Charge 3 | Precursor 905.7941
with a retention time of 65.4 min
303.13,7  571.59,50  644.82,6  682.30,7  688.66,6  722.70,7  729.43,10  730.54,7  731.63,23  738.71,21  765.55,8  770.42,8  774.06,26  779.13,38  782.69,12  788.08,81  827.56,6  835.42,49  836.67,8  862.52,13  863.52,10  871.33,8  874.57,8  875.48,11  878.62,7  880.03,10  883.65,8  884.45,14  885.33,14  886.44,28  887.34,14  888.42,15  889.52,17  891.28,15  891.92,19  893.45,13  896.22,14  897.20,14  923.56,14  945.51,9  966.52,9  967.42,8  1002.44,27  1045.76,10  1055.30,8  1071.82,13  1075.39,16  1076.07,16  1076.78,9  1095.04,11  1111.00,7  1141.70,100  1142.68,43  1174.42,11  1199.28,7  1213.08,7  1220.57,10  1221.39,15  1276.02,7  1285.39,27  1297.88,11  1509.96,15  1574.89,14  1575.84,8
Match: VIHEFGGDIGETYGVPVEEIQEGIK [fairly confident]
Chemical formula: C122H187N29O41; Calculated monoisotopic mass: 2714.3439 Da; Error: +6.1 ppm; Share of listed intensity explained: 50%; Bonds covered: 9 of 24; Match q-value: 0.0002; Precursor neutral mass: 2714.360 Da; Residues whose order the peaks leave open: V1-I2, H3-F5, G6-I9, G10-Y13, P16-V17, E18-I20, Q21-I24
Assigned peaks:
  945.51 y8
  1141.70 y10
  571.59 y10^2
  1297.88 y12
  874.57 y16^2
  1045.76 y20^2
  835.42 y23^3
  738.71 b14^2
  1574.89 b15
  788.08 b15^2
  886.44 b17^2
  1071.82 b20^2
  1285.39 b24^2
  729.43 b14-H2O^2
  779.13 b15-H2O^2
  1276.02 b24-H2O^2
  1142.68 y10 isotope
  1575.84 b15 isotope

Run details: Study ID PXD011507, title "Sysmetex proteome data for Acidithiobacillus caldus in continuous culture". The specimen is from Acidithiobacillus caldus. Experimental condition: strain: DSM 8584; genome: GCF_000175575.2; setting: axenic continuous culture, 38 °C; medium: Mackintosh basal salt medium with 5 mM potassium tetrathionate, pH 2.0. The sample was digested using trypsin. Data were collected with CID fragmentation on LTQ Orbitrap Elite. MS2 resolution: low (0.5 m/z tolerance).